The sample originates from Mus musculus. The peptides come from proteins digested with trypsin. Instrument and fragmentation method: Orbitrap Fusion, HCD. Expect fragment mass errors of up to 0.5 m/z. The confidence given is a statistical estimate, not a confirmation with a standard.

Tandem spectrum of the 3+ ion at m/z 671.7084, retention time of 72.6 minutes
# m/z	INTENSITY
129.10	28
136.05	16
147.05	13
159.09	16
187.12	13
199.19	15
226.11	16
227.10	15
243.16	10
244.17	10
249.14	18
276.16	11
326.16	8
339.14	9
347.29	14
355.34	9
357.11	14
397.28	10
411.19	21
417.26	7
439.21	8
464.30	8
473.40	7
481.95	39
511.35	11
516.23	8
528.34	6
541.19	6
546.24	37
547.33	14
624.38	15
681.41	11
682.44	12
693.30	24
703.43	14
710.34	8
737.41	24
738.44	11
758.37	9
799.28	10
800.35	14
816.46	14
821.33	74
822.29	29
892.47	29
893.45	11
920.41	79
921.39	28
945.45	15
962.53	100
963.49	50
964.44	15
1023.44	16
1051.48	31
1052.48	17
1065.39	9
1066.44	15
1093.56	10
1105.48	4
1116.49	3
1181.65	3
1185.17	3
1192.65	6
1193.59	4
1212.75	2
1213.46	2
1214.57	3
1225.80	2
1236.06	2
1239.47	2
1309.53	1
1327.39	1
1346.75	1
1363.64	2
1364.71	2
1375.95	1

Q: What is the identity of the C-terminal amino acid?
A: Lysine [K].

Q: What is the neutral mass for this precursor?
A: Mass (neutral) 2012.103 Da, computed as (m/z − 1.00728) × 3.

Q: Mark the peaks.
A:
mz,ion
129.10,a1
136.05,b2^2
147.05,y1
199.19,y3^2
243.16,y2-NH3
347.29,b5^2
397.28,y3
411.19,b6^2
417.26,b3
481.95,y8^2
511.35,y4
528.34,b4-H2O
546.24,b4
624.38,y5
693.30,b5
737.41,y6
738.44,y6 13C
799.28,y13^2
800.35,b13-NH3^2 or b13-H2O^2
821.33,b6
822.29,b6 13C
892.47,a7
920.41,b7
921.39,b7 13C
962.53,y8
963.49,y8 13C
1051.48,b8
1052.48,b8 13C
1093.56,y9
1192.65,y10
1193.59,y10 13C

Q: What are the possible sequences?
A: RIFEFQVMPQLLNHLK
Est. probability: 0.99

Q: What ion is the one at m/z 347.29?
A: Ion b5^2 is the peak at m/z 347.29: the first 5 residues (RIFEF), charge 2+.

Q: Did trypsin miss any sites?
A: 1 in total, after R1.

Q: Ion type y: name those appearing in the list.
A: y1, y3, y4, y5, y6, y8, y9, y10 and y13.

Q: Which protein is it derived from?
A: Programmed cell death protein 2 (Pdcd2, P46718), residues 286 to 301 (not unique: other genes encoding it, 1).